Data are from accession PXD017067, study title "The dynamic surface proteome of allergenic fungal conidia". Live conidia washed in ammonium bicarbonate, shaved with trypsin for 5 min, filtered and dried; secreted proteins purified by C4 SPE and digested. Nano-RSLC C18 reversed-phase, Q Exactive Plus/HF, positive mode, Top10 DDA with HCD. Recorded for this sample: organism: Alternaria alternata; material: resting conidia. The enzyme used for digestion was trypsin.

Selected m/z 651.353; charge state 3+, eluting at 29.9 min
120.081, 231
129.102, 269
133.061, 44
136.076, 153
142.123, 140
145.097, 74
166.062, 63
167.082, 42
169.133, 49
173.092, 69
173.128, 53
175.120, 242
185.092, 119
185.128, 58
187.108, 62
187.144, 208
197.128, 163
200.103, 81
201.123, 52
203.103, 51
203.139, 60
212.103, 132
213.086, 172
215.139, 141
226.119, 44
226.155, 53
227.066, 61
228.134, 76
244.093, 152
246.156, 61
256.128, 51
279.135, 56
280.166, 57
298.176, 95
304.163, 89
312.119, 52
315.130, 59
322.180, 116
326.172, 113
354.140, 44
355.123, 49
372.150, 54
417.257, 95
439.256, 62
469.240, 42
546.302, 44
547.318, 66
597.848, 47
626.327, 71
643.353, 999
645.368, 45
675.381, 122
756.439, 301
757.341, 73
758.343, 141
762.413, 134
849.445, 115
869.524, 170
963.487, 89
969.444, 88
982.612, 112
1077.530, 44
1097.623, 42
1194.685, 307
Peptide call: ITTAQDQPDLLLPENKR (prob. 99%)
Mods: none | Calculated mass: 1951.0375 Da | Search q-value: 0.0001 | From protein: ATP-dependent 6-phosphofructokinase (AA0117_g11589, A0A177DWL8) | Protein positions: 386-402 | Observed mass: 1951.037 Da | Cleavage: one end was not made by the enzyme
Assigned peaks: 145.097 is int TA-CO, 173.092 is int TA, 175.120 is y1, 185.092 is int PD-CO, 187.144 is a2, 197.128 is b2-H2O, 200.103 is int AQ, 203.103 is int TT, 213.086 is int PD, 215.139 is b2, 226.119 is int QP, 244.093 is int QD, 298.176 is b3-H2O, 315.130 is int AQD, 322.180 is y5^2+, 326.172 is int PDL, 372.150 is int QDQ, 417.257 is y3, 439.256 is int PDLL, 469.240 is int PENK, 546.302 is y4, 597.848 is y10^2+, 626.327 is y5-NH3, 643.353 is y5, 756.439 is y6, 869.524 is y7, 982.612 is y8, 1097.623 is y9, 1194.685 is y10